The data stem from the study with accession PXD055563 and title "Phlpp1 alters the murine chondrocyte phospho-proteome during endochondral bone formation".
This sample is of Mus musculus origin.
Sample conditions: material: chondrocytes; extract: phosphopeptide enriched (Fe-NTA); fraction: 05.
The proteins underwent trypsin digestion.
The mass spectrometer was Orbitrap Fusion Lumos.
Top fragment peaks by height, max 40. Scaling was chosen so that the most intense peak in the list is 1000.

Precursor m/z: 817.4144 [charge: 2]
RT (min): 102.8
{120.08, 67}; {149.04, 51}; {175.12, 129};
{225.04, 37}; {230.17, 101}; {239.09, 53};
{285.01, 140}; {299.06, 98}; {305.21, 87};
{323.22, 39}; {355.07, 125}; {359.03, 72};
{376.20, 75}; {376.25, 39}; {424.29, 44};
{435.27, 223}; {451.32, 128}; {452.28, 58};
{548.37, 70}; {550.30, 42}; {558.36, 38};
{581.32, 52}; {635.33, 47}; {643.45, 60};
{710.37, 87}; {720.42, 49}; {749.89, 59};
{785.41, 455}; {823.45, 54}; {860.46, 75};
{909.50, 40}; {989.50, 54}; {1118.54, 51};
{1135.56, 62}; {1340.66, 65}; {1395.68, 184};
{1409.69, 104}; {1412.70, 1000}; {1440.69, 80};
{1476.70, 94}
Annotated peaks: 120.08 Imm-F | 175.12 y1+ | 305.21 cleaved tag | 424.29 a1+ | 435.27 y3+ | 452.28 b1+ | 550.30 y4+ | 581.32 b2+ | 710.37 b3+ | 785.41 parent-CH4SO++ | 823.45 b4+ | 860.46 y7-CH4SO+ | 989.50 y8-CH4SO+ | 1118.54 y9-CH4SO+ | 1135.56 b7-CH4SO+
Call: [+304.2071]-FEELNM[+15.9949]DLFR, very strong
Modified residues: a TMTpro tag on the N-terminus and oxidation on M6; Monoisotopic mass: 1632.8142 Da; Precursor error: +0.0 ppm; Explained intensity: 35%; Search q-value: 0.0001; Taxon: Mus musculus; Stretches of unproven order: N5-M6, L8-F9